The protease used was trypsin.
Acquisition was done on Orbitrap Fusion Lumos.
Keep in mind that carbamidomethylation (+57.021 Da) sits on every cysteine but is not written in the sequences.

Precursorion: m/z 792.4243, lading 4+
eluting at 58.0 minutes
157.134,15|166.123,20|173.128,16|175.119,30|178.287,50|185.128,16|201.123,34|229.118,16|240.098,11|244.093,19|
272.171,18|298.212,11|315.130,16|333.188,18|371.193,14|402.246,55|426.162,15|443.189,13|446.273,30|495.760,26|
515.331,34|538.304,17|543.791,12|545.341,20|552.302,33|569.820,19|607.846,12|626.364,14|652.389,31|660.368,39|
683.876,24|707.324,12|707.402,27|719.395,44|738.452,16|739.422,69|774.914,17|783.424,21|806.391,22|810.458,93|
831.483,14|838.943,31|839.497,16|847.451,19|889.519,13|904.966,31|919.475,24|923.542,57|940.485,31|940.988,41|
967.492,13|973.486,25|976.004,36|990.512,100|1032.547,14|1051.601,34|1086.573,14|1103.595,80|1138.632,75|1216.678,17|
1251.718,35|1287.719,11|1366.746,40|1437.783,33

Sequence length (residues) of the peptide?
Peptide length = 31 residues.

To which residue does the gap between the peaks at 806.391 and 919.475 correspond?
It works out to 113.084, which fits leucine or isoleucine (L/I) (residue mass 113.084).

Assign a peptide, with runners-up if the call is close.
{"GNGVNQHVLAILAADQQADLSQLASHIGGLR": 0.99}

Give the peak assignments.
y1 (175.119), y4 (402.246), y5 (515.331), y6 (652.389), y7 (739.422), y8 (810.458), y9 (923.542), y10 (1051.601), y11 (1138.632), y11(2+) (569.820), y12 (1251.718), y12(2+) (626.364), y13 (1366.746), y13(2+) (683.876), y14 (1437.783), y14(2+) (719.395), y15(2+) (783.424), y16(2+) (847.451), y17(2+) (904.966), y18(2+) (940.485), y19(2+) (976.004), y20(2+) (1032.547), b7 (707.324), b8 (806.391), b9 (919.475), b10 (990.512), b10(2+) (495.760), b11 (1103.595), b11(2+) (552.302), b12 (1216.678), b13 (1287.719), y15-NH3(2+) (774.914), y16-NH3(2+) (838.943), y19-NH3(2+) (967.492), b10-NH3 (973.486), b11-NH3 (1086.573), b11-NH3(2+) (543.791), int. LA-CO (157.134), int. LS-CO (173.128), int. LA (185.128), int. LS (201.123), int. DL (229.118), int. DQ (244.093), int. LAI (298.212), int. ADQ (315.130), int. LAAD (371.193), int. ADQQ (443.189), y18(2+) iso1 (940.988)

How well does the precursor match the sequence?
The calculated m/z is 792.4234, so the error is +1.2 ppm.

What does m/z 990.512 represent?
The signal at m/z 990.512 corresponds to b10, namely the first 10 residues (GNGVNQHVLA), charge 1+.